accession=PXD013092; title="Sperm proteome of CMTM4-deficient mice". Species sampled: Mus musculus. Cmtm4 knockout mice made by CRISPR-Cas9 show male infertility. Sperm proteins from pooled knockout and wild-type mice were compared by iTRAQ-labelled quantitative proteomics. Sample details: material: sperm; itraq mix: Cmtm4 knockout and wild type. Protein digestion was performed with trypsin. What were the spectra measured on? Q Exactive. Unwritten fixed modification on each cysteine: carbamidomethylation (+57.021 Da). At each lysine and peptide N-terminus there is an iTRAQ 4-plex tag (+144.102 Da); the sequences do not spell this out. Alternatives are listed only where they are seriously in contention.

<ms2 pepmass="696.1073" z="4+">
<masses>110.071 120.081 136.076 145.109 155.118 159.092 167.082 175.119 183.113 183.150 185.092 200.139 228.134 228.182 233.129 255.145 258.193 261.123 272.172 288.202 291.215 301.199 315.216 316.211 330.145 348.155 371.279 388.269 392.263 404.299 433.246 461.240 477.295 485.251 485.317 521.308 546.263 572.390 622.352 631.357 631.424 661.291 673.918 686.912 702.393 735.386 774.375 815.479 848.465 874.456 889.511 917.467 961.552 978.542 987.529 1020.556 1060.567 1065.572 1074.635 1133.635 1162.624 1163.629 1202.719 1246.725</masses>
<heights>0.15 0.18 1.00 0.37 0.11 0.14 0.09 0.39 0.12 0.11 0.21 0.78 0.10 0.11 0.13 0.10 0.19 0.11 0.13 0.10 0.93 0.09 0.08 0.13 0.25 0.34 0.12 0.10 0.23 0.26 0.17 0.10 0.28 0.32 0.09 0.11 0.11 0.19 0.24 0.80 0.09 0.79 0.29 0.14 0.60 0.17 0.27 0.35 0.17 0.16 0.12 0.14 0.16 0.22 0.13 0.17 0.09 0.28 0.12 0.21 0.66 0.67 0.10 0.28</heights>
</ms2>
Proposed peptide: NGTEDLPYAMKPIDYYTETK
Confidence: high
Modified residues: only the fixed ones
Theoretical neutral mass: 2780.3944 Da
Precursor mass error: +2.0 ppm
Bonds covered: 9 of 19
Source protein: Sterol-4-alpha-carboxylate 3-dehydrogenase, decarboxylating (Nsdhl, Q9R1J0)
Residues: 146-165
Species: Mus musculus
Order taken from the database: N1-E4, P7-Y8, A9-D14
Marked peaks: 136.076 [imm Y], 291.215 [y1], 661.291 [b5], 145.109 [intact tag], 774.375 [b6], 622.352 [y4], 392.263 [y2], 874.456 [y12++], 917.467 [b14++], 546.263 [b4], 521.308 [y3]